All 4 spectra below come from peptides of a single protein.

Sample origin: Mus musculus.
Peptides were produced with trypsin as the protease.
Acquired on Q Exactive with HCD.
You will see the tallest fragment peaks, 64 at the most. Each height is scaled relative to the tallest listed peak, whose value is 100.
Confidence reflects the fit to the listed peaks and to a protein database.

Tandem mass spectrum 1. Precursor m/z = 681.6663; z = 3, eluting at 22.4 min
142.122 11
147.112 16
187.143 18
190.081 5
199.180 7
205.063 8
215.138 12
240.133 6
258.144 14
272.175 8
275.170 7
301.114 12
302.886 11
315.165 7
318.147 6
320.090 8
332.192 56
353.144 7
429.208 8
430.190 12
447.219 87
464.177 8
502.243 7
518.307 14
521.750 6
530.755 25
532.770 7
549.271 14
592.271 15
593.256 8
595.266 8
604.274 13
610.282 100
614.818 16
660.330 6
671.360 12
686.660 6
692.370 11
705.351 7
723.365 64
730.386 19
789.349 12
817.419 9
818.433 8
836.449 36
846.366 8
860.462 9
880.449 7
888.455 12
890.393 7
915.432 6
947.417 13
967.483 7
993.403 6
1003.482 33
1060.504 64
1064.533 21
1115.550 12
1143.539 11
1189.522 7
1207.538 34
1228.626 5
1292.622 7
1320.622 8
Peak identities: y1 +K 147.112; y2 +Q 275.170; y3 +G 332.192; y4 +N[Deamidated] 447.219; y5 +Y 610.282; y6 +L 723.365; y7 +L 836.449; b2 +IT 215.138; b4 +FR 518.307; b6 +PD 730.386; b7 +S 817.419; b8 +A 888.455; b9 +D 1003.482; b9^2 502.243; b10 +G 1060.504; b10^2 530.755; b11 +M[Oxidation] 1207.538; b11^2 604.274; b12 +L 1320.622; y2-NH3 258.144; y3-NH3 315.165; y4-H2O 429.208; y4-NH3 430.190; y5-NH3 593.256; b10-H2O^2 521.750; b11-CH4SO 1143.539; b11-H2O 1189.522; b11-H2O^2 595.266; a2 187.143; a8 860.462; a12 1292.622; parent-CH4SO^3 660.330; int. GM[Oxidation] 205.063; int. N[Deamidated]GQ 301.114; int. GM[Oxidation]L 318.147; int. DGM[Oxidation] 320.090; int. YN[Deamidated]GQ 464.177
Likeliest peptide: ITFRPDSADGM[Oxidation]LLYN[Deamidated]GQK
Estimated probability: 99%

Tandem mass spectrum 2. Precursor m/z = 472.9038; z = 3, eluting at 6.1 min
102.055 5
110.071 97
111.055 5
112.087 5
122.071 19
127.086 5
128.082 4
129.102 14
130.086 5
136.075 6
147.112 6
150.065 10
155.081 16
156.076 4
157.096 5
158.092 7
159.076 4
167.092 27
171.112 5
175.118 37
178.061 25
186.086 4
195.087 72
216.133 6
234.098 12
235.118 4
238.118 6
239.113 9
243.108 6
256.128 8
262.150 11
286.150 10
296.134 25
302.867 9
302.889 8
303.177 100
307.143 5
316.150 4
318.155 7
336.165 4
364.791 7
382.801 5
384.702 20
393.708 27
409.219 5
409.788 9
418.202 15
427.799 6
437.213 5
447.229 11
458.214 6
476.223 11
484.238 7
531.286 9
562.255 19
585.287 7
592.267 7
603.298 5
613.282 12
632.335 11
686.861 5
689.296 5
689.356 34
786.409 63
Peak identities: y1 +R 175.118; y2 +Q 303.177; y3 +N[Deamidated] 418.202; y4 +L 531.286; y5 +T 632.335; y6 +G 689.356; y7 +P 786.409; y7^2 393.708; b2 +GH 195.087; b3 +T 296.134; b6^2 +PTH 316.150; y1-NH3 158.092; y2-NH3 286.150; y7-H2O^2 384.702; y11-NH3^2 603.298; b5-H2O 476.223; b6-H2O 613.282; b6-H2O^2 307.143; a2 167.092; int. PG-CO 127.086; int. PG 155.081; int. GT 159.076; int. HP 235.118; int. PGT-H2O 238.118; int. HT 239.113; int. PGT 256.128; int. HTP-H2O 318.155; int. HTP 336.165; int. HTPT 437.213; int. PGTLN[Deamidated] 484.238; imm(H) 110.071; imm(R-NH3) 112.087
Likeliest peptide: GHTPTHPGTLN[Deamidated]QR
Estimated probability: 98%

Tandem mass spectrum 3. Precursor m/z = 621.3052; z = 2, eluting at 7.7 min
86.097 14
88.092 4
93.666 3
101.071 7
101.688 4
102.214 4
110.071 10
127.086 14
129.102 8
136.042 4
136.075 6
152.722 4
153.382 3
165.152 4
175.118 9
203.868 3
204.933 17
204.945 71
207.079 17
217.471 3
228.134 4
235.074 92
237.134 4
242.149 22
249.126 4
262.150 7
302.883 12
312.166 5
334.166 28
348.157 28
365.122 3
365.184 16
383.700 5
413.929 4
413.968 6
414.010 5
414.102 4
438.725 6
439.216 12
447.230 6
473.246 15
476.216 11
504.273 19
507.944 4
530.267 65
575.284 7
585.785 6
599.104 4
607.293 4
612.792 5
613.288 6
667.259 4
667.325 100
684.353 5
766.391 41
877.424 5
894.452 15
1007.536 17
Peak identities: y1 +R 175.118; y5 473.246; y6 +G 530.267; y7 +H 667.325; y7^2 334.166; y8 +V 766.391; y8^2 383.700; y9 +Q 894.452; y10 +L 1007.536; y10^2 504.273; y11^2 +M[Dioxidation] 585.785; b2 +AM[Dioxidation] 235.074; b3 +L 348.157; b4 +Q 476.216; b5 +V 575.284; y3-NH3 312.166; y9-NH3 877.424; y9-H2O^2 438.725; y9-NH3^2 439.216; a2 207.079; parent-NH3^2 612.792; int. QV 228.134; int. VH 237.134; int. LQ 242.149; imm(L/I) 86.097; imm(Q) 101.071; imm(H) 110.071; parent-NH3^2 iso1 613.288
Likeliest peptide: AM[Dioxidation]LQVHGGSGPR
Estimated probability: 90%

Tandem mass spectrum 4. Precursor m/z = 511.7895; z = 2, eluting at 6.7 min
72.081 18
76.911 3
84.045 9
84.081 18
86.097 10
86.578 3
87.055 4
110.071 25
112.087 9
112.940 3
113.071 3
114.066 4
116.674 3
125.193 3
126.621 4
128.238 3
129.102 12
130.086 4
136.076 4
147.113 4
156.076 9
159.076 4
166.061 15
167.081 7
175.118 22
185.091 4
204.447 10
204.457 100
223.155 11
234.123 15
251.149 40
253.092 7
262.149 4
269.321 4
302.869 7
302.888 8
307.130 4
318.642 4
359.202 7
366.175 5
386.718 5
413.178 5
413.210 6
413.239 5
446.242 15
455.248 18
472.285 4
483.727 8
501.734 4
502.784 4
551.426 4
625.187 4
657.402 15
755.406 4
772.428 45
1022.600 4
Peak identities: y1 +R 175.118; y2 +S 262.149; y3 +P 359.202; y4 +L 472.285; y6 +GK 657.402; y7 +N[Deamidated] 772.428; y7^2 386.718; y8^2 +H 455.248; b2 +LH 251.149; b3 +N[Deamidated] 366.175; y7-NH3 755.406; y8-H2O^2 446.242; a2 223.155; parent-H2O^2 502.784; int. PS-H2O 167.081; int. PS 185.091; int. HN[Deamidated] 253.092; imm(K-NH3) 84.081; imm(L/I) 86.097; imm(H) 110.071; imm(R-NH3) 112.087
Likeliest peptide: LHN[Deamidated]GKLPSR
Estimated probability: 99%

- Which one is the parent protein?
  Basement membrane-specific heparan sulfate proteoglycan core protein (Hspg2, Q05793).